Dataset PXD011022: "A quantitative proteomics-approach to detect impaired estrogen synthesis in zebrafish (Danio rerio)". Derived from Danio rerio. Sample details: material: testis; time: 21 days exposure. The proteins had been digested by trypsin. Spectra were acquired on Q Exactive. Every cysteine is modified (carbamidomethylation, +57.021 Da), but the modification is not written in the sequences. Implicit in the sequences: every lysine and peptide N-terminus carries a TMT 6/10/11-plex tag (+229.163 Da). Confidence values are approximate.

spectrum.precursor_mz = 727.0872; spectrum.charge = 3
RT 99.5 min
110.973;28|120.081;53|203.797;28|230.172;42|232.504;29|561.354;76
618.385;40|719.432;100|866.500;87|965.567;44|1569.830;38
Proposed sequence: FLQTFVLAPEGSVANK (confidence 90%)
Calculated mass: 2178.2454 Da; Mass error: -2.6 ppm; Matched intensity: 78%; Bonds covered: 5 of 15; Measured neutral mass: 2178.240 Da
Peak assignments: 120.08 [imm(F)]; 230.17 [intact tag]; 561.35 [y3]; 618.39 [b3]; 719.43 [b4]; 866.50 [b5]; 965.57 [b6]